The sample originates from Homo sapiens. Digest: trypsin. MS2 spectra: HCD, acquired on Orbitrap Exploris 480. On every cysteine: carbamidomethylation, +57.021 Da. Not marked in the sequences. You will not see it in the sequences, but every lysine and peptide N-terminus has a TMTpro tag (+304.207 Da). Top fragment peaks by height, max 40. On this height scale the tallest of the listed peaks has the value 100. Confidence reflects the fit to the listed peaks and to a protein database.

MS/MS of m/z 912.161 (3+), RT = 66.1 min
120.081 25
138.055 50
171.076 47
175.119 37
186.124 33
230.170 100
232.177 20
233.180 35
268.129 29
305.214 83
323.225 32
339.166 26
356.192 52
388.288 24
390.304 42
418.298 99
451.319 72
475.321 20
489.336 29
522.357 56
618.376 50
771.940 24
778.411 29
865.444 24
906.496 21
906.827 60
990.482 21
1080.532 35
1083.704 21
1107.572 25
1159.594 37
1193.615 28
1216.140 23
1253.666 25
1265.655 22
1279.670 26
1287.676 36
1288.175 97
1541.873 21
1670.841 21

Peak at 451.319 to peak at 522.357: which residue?
Difference 71.038, in line with alanine (A) (residue mass 71.037).

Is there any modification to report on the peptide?
Modifications to report: none.

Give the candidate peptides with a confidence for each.
IAECSSQLAEEEEKAK
Assignment confidence: 99%

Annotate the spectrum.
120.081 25 n/a
138.055 50 n/a
171.076 47 n/a
175.119 37 n/a
186.124 33 n/a
230.170 100 n/a
232.177 20 n/a
233.180 35 n/a
268.129 29 n/a
305.214 83 cleaved tag
323.225 32 n/a
339.166 26 n/a
356.192 52 n/a
388.288 24 n/a
390.304 42 a1
418.298 99 b1
451.319 72 y1
475.321 20 n/a
489.336 29 b2
522.357 56 y2
618.376 50 b3
771.940 24 n/a
778.411 29 b4
865.444 24 b5
906.496 21 precursor-17^3
906.827 60 precursor-17^3+i
990.482 21 n/a
1080.532 35 b7
1083.704 21 y4
1107.572 25 n/a
1159.594 37 n/a
1193.615 28 b8
1216.140 23 n/a
1253.666 25 n/a
1265.655 22 n/a
1279.670 26 n/a
1287.676 36 n/a
1288.175 97 n/a
1541.873 21 y8
1670.841 21 n/a

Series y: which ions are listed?
y1, y2, y4 and y8.

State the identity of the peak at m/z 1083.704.
The annotation at m/z 1083.704 is y4, which stands for the last 4 residues (EKAK), charge 1+.

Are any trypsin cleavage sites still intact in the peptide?
Missed sites: 1, after K14.